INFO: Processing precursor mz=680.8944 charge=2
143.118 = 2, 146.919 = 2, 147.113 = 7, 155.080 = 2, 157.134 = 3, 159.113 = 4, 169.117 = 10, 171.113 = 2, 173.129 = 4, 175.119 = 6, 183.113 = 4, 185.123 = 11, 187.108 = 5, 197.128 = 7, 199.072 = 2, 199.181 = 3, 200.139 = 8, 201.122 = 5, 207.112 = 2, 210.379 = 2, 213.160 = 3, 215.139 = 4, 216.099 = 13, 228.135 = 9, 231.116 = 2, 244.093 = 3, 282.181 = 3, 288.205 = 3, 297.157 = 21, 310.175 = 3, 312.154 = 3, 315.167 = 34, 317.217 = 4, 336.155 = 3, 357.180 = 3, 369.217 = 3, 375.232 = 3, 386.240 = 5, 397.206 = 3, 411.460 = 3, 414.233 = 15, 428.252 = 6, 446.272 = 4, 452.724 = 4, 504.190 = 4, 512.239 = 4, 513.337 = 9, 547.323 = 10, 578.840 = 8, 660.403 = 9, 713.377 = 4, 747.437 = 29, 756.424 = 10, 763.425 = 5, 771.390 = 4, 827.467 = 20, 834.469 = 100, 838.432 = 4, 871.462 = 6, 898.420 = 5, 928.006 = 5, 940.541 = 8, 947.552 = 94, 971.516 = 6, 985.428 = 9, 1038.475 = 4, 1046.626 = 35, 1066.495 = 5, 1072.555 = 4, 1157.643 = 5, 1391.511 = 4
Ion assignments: 175.119: y1 | 288.205: y2 | 375.232: y3 | 446.272: y4 | 547.323: y5 | 660.403: y6 | 747.437: y7 | 834.469: y8 | 947.552: y9 | 1046.626: y10 | 187.108: b2 | 315.167: b3 | 414.233: b4 | 1157.643: y11-NH3 | 578.840: y11-H2O(2+) | 297.157: b3-H2O | 397.206: b4-NH3 | 159.113: a2 | 386.240: a4 | 173.129: internal IS-CO | 183.113: internal IS-H2O | 197.128: internal LT-H2O | 200.139: internal QV-CO | 201.122: internal IS | 213.160: internal VI | 215.139: internal LT | 216.099: internal SQ | 228.135: internal QV | 428.252: internal SQVI
Leading candidate: VSQVISSLTASLR (confidence 99%)
Modified residues: none | Share of listed intensity explained: 70% | Bonds covered: 11 of 12 | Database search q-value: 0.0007 | Observed mass: 1359.774 Da | Termini: one end was not made by the enzyme

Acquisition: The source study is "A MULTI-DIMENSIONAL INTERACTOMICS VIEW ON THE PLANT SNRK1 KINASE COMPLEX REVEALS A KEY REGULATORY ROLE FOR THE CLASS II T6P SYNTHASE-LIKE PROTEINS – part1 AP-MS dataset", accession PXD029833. Organism: Arabidopsis thaliana. The enzyme used for digestion was trypsin.